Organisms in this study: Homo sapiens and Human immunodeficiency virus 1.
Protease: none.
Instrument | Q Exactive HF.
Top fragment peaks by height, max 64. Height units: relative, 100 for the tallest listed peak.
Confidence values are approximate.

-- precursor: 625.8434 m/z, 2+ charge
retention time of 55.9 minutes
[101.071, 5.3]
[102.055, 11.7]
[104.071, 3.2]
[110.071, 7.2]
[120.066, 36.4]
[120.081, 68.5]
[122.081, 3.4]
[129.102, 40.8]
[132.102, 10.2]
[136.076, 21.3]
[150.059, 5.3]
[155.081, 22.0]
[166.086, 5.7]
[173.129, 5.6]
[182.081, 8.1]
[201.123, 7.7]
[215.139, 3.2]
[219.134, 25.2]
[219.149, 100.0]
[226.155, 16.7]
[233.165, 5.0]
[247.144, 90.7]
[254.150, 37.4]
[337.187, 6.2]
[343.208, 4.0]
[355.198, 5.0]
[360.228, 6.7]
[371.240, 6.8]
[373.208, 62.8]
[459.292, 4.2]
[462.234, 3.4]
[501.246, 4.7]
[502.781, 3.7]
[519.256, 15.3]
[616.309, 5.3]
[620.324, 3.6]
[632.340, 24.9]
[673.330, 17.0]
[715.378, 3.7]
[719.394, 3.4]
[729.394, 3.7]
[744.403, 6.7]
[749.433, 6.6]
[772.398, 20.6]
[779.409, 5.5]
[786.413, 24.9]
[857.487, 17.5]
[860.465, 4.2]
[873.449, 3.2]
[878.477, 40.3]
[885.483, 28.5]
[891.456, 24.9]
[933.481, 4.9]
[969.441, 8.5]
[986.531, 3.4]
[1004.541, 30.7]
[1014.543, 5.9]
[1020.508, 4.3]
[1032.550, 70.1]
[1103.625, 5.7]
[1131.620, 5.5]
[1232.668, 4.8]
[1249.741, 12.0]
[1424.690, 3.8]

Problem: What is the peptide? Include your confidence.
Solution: VFIGKGFEPGVT
Estimated probability: 99%

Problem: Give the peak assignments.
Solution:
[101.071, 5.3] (n/a)
[102.055, 11.7] (y1-H2O)
[104.071, 3.2] (n/a)
[110.071, 7.2] (n/a)
[120.066, 36.4] (y1)
[120.081, 68.5] (imm(F))
[122.081, 3.4] (n/a)
[129.102, 40.8] (n/a)
[132.102, 10.2] (n/a)
[136.076, 21.3] (n/a)
[150.059, 5.3] (n/a)
[155.081, 22.0] (int. PG)
[166.086, 5.7] (n/a)
[173.129, 5.6] (n/a)
[182.081, 8.1] (n/a)
[201.123, 7.7] (y2-H2O)
[215.139, 3.2] (n/a)
[219.134, 25.2] (y2)
[219.149, 100.0] (a2)
[226.155, 16.7] (n/a)
[233.165, 5.0] (n/a)
[247.144, 90.7] (b2)
[254.150, 37.4] (int. PGV)
[337.187, 6.2] (n/a)
[343.208, 4.0] (n/a)
[355.198, 5.0] (y4-H2O)
[360.228, 6.7] (b3)
[371.240, 6.8] (n/a)
[373.208, 62.8] (y4)
[459.292, 4.2] (n/a)
[462.234, 3.4] (int. KGFE)
[501.246, 4.7] (n/a)
[502.781, 3.7] (n/a)
[519.256, 15.3] (n/a)
[616.309, 5.3] (n/a)
[620.324, 3.6] (n/a)
[632.340, 24.9] (n/a)
[673.330, 17.0] (n/a)
[715.378, 3.7] (n/a)
[719.394, 3.4] (n/a)
[729.394, 3.7] (n/a)
[744.403, 6.7] (n/a)
[749.433, 6.6] (b7)
[772.398, 20.6] (n/a)
[779.409, 5.5] (n/a)
[786.413, 24.9] (n/a)
[857.487, 17.5] (n/a)
[860.465, 4.2] (b8-H2O)
[873.449, 3.2] (y9-H2O)
[878.477, 40.3] (b8)
[885.483, 28.5] (n/a)
[891.456, 24.9] (y9)
[933.481, 4.9] (n/a)
[969.441, 8.5] (n/a)
[986.531, 3.4] (y10-H2O)
[1004.541, 30.7] (y10)
[1014.543, 5.9] (b10-H2O)
[1020.508, 4.3] (n/a)
[1032.550, 70.1] (b10)
[1103.625, 5.7] (a11)
[1131.620, 5.5] (b11)
[1232.668, 4.8] (n/a)
[1249.741, 12.0] (n/a)
[1424.690, 3.8] (n/a)

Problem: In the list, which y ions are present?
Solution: y1, y2, y4, y9 and y10.

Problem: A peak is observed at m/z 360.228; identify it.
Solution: The peak at m/z 360.228 comes from b3, that is, the first 3 residues (VFI), charge 1+.

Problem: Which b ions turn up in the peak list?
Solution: b2, b3, b7, b8, b10 and b11.